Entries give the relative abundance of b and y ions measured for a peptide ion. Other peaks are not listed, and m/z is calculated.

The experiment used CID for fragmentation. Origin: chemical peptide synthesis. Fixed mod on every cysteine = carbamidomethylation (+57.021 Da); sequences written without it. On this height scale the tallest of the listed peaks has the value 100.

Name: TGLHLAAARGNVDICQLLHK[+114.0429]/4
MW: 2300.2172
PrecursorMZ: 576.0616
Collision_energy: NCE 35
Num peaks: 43
251.49 1 y(5)(3+)
261.16 4 y(1)
312.70 1 y(4)(2+)
368.21 3 b(8)(2+)
380.87 2 y(8)(3+)
398.21 8 y(2)
409.22 3 b(4)
426.23 10 b(13)(3+)
446.26 1 b(9)(2+)
456.74 11 y(6)(2+)
463.92 5 b(14)(3+)
474.77 1 b(10)(2+)
511.30 16 y(3)
513.28 8 y(7)(2+)
517.27 4 b(15)(3+)
522.30 6 b(5)
531.79 5 b(11)(2+)
559.95 3 b(16)(3+)
581.33 4 b(12)(2+)
593.34 2 b(6)
593.98 4 y(15)(3+)
597.65 5 b(17)(3+)
620.33 1 y(9)(2+)
624.38 14 y(4)
631.68 2 y(16)(3+)
635.34 2 b(18)(3+)
638.84 100 b(13)(2+)
664.38 1 b(7)
677.35 12 y(10)(2+)
681.03 24 b(19)(3+)
695.38 37 b(14)(2+)
705.86 1 y(11)(2+)
715.06 2 y(18)(3+)
734.06 5 y(19)(3+)
735.41 9 b(8)
752.44 11 y(5)
775.40 12 b(15)(2+)
783.91 2 y(12)(2+)
839.43 9 b(16)(2+)
890.47 2 y(15)(2+)
895.97 4 b(17)(2+)
912.47 4 y(6)
952.51 2 b(18)(2+)

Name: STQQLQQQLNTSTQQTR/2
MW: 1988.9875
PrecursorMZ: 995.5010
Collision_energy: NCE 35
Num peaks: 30
404.23 18 y(3)
445.20 6 b(4)
524.77 2 y(9)(2+)
532.28 20 y(4)
558.29 17 b(5)
633.33 39 y(5)
686.35 14 b(6)
720.36 70 y(6)
773.40 2 y(13)(2+)
814.41 15 b(7)
821.41 52 y(7)
837.43 12 y(14)(2+)
901.46 10 y(15)(2+)
935.45 100 y(8)
942.46 27 b(8)
951.99 3 y(16)(2+)
1048.54 59 y(9)
1055.55 46 b(9)
1169.59 23 b(10)
1176.60 51 y(10)
1270.64 34 b(11)
1304.66 55 y(11)
1357.67 11 b(12)
1432.71 43 y(12)
1458.72 6 b(13)
1545.80 14 y(13)
1586.78 13 b(14)
1673.86 2 y(14)
1714.84 6 b(15)
1815.88 6 b(16)

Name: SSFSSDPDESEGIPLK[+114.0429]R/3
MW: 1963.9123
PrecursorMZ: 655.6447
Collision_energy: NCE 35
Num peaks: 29
314.20 35 y(4)(2+)
322.14 5 b(3)
370.74 1 y(5)(2+)
399.25 4 y(6)(2+)
409.17 8 b(4)
417.26 5 y(2)
463.77 2 y(7)(2+)
496.20 4 b(5)
507.29 2 y(8)(2+)
530.34 5 y(3)
571.81 5 y(9)(2+)
611.23 13 b(6)
627.39 100 y(4)
629.33 8 y(10)(2+)
677.85 36 y(11)(2+)
735.37 25 y(12)(2+)
740.48 2 y(5)
778.88 46 y(13)(2+)
797.50 8 y(6)
822.40 82 y(14)(2+)
823.31 84 b(8)
895.91 64 b(16)(2+)
926.54 2 y(7)
939.45 1 y(16)(2+)
952.35 1 b(9)
1013.57 1 y(8)
1168.43 1 b(11)
1225.45 8 b(12)
1338.53 4 b(13)

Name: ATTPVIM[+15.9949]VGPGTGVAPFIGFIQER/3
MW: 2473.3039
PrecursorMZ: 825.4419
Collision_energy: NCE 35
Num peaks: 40
304.16 5 y(2)
346.69 2 y(5)(2+)
371.19 6 b(4)
375.20 4 y(6)(2+)
432.22 14 y(3)
470.26 7 b(5)
505.28 2 y(8)(2+)
545.30 21 y(4)
553.80 100 y(9)(2+)
583.34 32 b(6)
589.32 33 y(10)(2+)
638.86 4 y(11)(2+)
667.37 19 y(12)(2+)
692.37 30 y(5)
717.89 9 y(13)(2+)
730.38 21 b(7)
746.40 30 y(14)(2+)
749.39 77 y(6)
794.93 31 y(15)(2+)
829.45 2 b(8)
862.48 21 y(7)
872.97 6 y(17)(2+)
886.47 14 b(9)
946.49 35 y(18)(2+)
983.52 6 b(10)
1003.03 26 y(19)(2+)
1009.55 19 y(8)
1040.54 11 b(11)
1052.57 9 y(20)(2+)
1101.09 11 y(21)(2+)
1106.60 98 y(9)
1141.59 7 b(12)
1151.62 5 y(22)(2+)
1177.64 21 y(10)
1198.61 7 b(13)
1202.14 2 y(23)(2+)
1276.70 4 y(11)
1297.68 20 b(14)
1333.73 5 y(12)
1368.72 36 b(15)

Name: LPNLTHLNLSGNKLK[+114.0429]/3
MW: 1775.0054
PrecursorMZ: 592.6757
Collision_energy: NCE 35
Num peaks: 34
211.14 8 b(2)
261.16 23 y(1)
325.19 8 b(3)
338.69 4 b(6)(2+)
374.24 12 y(2)
380.72 15 y(6)(2+)
395.23 23 b(7)(2+)
437.26 12 y(7)(2+)
438.27 23 b(4)
452.26 73 b(8)(2+)
494.28 35 y(8)(2+)
502.33 12 y(3)
508.80 46 b(9)(2+)
539.32 4 b(5)
550.82 19 y(9)(2+)
552.31 27 b(10)(2+)
580.82 54 b(11)(2+)
616.38 15 y(4)
619.35 15 y(10)(2+)
637.85 4 b(12)(2+)
669.88 31 y(11)(2+)
673.40 85 y(5)
676.38 19 b(6)
701.89 19 b(13)(2+)
726.42 23 y(12)(2+)
758.44 38 b(14)(2+)
760.43 100 y(6)
783.44 50 y(13)(2+)
789.46 27 b(7)
831.97 96 y(14)(2+)
873.52 23 y(7)
903.50 15 b(8)
987.56 12 y(8)
1016.59 4 b(9)

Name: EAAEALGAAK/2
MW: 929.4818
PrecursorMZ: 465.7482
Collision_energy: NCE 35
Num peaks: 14
147.11 4 y(1)
201.09 22 b(2)
218.15 15 y(2)
272.12 12 b(3)
289.19 7 y(3)
330.19 3 y(7)(2+)
346.21 84 y(4)
365.71 28 y(8)(2+)
401.17 2 b(4)
459.29 49 y(5)
530.33 100 y(6)
585.29 2 b(6)
659.37 20 y(7)
730.41 13 y(8)

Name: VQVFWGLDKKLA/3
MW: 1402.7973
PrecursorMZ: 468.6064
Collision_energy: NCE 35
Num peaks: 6
228.13 9 b(2)
327.20 2 b(3)
459.33 1 y(4)
539.31 9 y(9)(2+)
588.84 100 y(10)(2+)
652.87 7 y(11)(2+)

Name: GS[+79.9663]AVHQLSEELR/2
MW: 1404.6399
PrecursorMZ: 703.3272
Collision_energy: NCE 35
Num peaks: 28
225.03 2 b(2)
288.20 22 y(2)
296.06 2 b(3)
330.63 1 b(6)(2+)
373.71 5 y(6)(2+)
387.17 8 b(7)(2+)
417.25 8 y(3)
430.69 16 b(8)(2+)
495.21 1 b(9)(2+)
506.26 36 y(8)(2+)
532.19 5 b(5)
546.29 10 y(4)
555.80 15 y(9)(2+)
559.73 13 b(10)(2+)
591.32 30 y(10)(2+)
616.27 4 b(11)(2+)
633.32 22 y(5)
660.25 14 b(6)
674.82 100 y(11)(2+)
746.40 12 y(6)
773.33 4 b(7)
860.37 7 b(8)
874.46 19 y(7)
989.41 4 b(9)
1011.52 10 y(8)
1110.59 2 y(9)
1118.45 4 b(10)
1231.54 5 b(11)

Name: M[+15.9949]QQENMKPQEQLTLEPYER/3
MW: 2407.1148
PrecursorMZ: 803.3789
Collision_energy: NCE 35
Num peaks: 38
276.10 2 b(2)
304.16 1 y(2)
404.16 1 b(3)
453.69 3 b(7)(2+)
454.23 3 y(7)(2+)
467.22 2 y(3)
502.22 3 b(8)(2+)
510.77 2 y(8)(2+)
533.20 2 b(4)
564.28 100 y(4)
566.25 8 b(9)(2+)
574.80 6 y(9)(2+)
630.77 8 b(10)(2+)
639.32 5 y(10)(2+)
647.25 3 b(5)
693.32 77 y(5)
694.80 39 b(11)(2+)
751.34 33 b(12)(2+)
751.88 98 y(12)(2+)
778.29 12 b(6)
858.41 48 b(14)(2+)
906.38 32 b(7)
907.45 85 y(7)
922.93 72 b(15)(2+)
938.47 5 y(15)(2+)
971.46 3 b(16)(2+)
1003.43 5 b(8)
1020.54 20 y(8)
1052.99 3 b(17)(2+)
1067.02 3 y(17)(2+)
1117.51 5 b(18)(2+)
1131.05 2 y(18)(2+)
1131.49 6 b(9)
1148.59 8 y(9)
1260.53 5 b(10)
1277.64 3 y(10)
1388.59 3 b(11)
1502.75 1 y(12)

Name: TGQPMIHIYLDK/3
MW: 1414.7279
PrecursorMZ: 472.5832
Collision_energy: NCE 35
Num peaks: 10
159.08 3 b(2)
287.14 5 b(3)
394.72 2 y(6)(2+)
451.26 2 y(7)(2+)
516.78 1 y(8)(2+)
565.31 100 y(9)(2+)
577.80 1 b(10)(2+)
629.34 6 y(10)(2+)
651.37 1 y(5)
657.85 8 y(11)(2+)

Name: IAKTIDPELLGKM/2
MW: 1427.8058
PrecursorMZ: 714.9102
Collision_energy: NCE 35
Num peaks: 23
278.15 2 y(2)
313.22 8 b(3)
335.17 7 y(3)
414.27 9 b(4)
448.26 6 y(4)
491.28 1 b(9)(2+)
527.36 11 b(5)
547.83 7 b(10)(2+)
561.34 6 y(5)
622.85 39 y(11)(2+)
640.38 10 b(12)(2+)
642.38 60 b(6)
658.37 8 y(12)(2+)
690.39 1 y(6)
787.44 100 y(7)
868.48 6 b(8)
902.47 19 y(8)
981.56 10 b(9)
1015.55 18 y(9)
1094.65 20 b(10)
1116.60 37 y(10)
1151.67 9 b(11)
1244.69 3 y(11)

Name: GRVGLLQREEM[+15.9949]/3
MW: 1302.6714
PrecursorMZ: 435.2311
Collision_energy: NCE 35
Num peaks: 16
166.05 10 y(1)
242.16 2 b(5)(2+)
295.10 3 y(2)
298.70 48 b(6)(2+)
354.65 25 y(5)(2+)
362.73 35 b(7)(2+)
370.22 1 b(4)
411.19 16 y(6)(2+)
424.14 18 y(3)
440.78 13 b(8)(2+)
483.30 24 b(5)
505.30 27 b(9)(2+)
569.82 100 b(10)(2+)
580.24 22 y(4)
596.39 17 b(6)
708.30 27 y(5)

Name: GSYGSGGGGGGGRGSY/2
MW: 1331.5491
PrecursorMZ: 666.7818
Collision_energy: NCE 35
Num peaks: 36
269.11 2 y(2)
308.12 4 b(3)
326.13 3 y(3)
355.66 1 y(8)(2+)
365.15 6 b(4)
412.69 1 y(10)(2+)
441.20 2 y(11)(2+)
452.18 7 b(5)
482.24 6 y(4)
484.71 7 y(12)(2+)
504.22 16 b(13)(2+)
509.20 4 b(6)
513.22 14 y(13)(2+)
532.73 3 b(14)(2+)
539.26 14 y(5)
566.22 9 b(7)
576.24 34 b(15)(2+)
594.76 100 y(14)(2+)
596.28 22 y(6)
623.24 5 b(8)
638.27 5 y(15)(2+)
653.30 19 y(7)
680.26 2 b(9)
710.32 32 y(8)
737.28 3 b(10)
767.34 43 y(9)
794.31 2 b(11)
824.36 55 y(10)
851.33 1 b(12)
881.39 70 y(11)
968.42 49 y(12)
1007.43 22 b(13)
1025.44 36 y(13)
1064.45 6 b(14)
1151.48 3 b(15)
1188.50 2 y(14)

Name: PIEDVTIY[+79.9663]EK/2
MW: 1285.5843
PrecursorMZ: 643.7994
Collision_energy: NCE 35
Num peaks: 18
211.14 18 b(2)
276.16 4 y(2)
340.19 23 b(3)
455.21 46 b(4)
519.19 55 y(3)
538.73 2 y(8)(2+)
554.28 38 b(5)
595.27 11 y(9)(2+)
632.27 27 y(4)
655.33 8 b(6)
733.32 100 y(5)
768.41 7 b(7)
832.39 40 y(6)
947.41 51 y(7)
1011.44 6 b(8)
1076.45 65 y(8)
1140.49 7 b(9)
1189.54 13 y(9)